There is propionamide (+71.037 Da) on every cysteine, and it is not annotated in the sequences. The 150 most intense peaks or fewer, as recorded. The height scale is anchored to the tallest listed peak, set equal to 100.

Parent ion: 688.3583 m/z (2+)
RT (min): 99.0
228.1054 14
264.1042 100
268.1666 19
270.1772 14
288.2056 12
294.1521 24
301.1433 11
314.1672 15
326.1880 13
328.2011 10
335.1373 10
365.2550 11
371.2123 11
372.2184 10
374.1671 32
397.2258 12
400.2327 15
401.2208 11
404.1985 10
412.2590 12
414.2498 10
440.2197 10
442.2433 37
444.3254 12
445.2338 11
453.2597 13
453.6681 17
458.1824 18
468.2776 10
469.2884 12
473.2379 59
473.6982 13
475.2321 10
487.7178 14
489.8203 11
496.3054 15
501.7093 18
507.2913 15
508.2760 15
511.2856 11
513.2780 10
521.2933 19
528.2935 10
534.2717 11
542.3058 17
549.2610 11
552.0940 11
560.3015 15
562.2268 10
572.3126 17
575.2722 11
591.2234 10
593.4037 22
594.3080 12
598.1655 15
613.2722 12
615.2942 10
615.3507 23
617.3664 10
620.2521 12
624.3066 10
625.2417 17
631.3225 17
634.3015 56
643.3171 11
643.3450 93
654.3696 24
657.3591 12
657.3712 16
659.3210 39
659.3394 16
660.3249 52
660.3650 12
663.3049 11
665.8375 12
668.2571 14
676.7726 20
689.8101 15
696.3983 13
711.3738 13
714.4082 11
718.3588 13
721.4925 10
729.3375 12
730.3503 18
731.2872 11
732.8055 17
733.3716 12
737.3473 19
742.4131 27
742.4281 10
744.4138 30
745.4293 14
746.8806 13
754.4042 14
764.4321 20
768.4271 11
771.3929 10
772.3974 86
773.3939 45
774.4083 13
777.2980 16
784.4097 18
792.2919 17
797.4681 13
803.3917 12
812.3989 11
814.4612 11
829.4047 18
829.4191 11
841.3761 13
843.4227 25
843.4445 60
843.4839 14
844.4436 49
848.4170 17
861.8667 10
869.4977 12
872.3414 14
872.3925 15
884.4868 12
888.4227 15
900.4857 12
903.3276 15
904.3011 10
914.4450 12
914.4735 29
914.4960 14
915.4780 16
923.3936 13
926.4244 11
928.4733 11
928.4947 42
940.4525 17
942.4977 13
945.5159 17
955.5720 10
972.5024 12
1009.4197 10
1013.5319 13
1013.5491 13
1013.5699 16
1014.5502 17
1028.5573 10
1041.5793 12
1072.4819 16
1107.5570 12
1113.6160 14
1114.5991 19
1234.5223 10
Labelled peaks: 264.1042 -> y2, 335.1373 -> y3, 634.3015 -> y5, 733.3716 -> y6, 643.3450 -> b6, 742.4131 -> b7, 928.4947 -> b8, 1041.5793 -> b9, 615.3507 -> a6
Best hit: VAVPEFVWLAAC (confident)
Elemental formula: C66H98N14O16S
Mass error: +1.1 ppm
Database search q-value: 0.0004
Source protein: Endonuclease domain-containing 1 protein (ENDOD1, O94919)
Location: 213-224

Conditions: Derived from Homo sapiens. Conditions of this sample: material: cerebral cortex; clinical group: chronic traumatic encephalopathy; extract: sarkosyl-insoluble fraction. The peptides result from digestion with trypsin. The spectra were recorded on timsTOF Pro.